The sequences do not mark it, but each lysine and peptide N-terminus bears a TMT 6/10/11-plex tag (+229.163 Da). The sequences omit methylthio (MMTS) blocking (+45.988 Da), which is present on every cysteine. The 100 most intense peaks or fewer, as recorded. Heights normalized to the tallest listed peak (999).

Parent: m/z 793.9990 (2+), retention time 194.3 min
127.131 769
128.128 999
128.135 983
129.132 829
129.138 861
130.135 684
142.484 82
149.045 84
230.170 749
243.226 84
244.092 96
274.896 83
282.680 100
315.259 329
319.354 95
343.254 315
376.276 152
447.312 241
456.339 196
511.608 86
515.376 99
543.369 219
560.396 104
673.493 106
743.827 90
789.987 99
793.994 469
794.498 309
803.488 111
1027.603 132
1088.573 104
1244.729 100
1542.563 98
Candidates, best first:
1. ILSLQNEIAK	99%
Calculated monoisotopic mass: 1585.9809 Da
Precursor error: +1.6 ppm
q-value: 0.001
From protein: Plakophilin-2 (PKP2, A0A5F9CBV1)
Protein positions: 651-660
Marked peaks: {"127.131": "reporter ion", "128.128": "reporter ion", "128.135": "reporter ion", "129.132": "reporter ion", "129.138": "reporter ion", "130.135": "reporter ion", "230.170": "intact tag", "244.092": "NE internal", "315.259": "a1", "343.254": "b1", "376.276": "y1", "447.312": "y2", "456.339": "b2", "515.376": "a3", "543.369": "b3", "560.396": "y3", "793.994": "parent++", "794.498": "parent++ 13C", "803.488": "y5", "1027.603": "b7", "1244.729": "y9"}

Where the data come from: Source species: Oryctolagus cuniculus. Sample details: strain: New Zealand White; material: left ventricular myocardium; tmt channels: daunorubicin-treated and saline control, 3 animals each. The digest was prepared with trypsin. Acquisition: HCD on Q Exactive.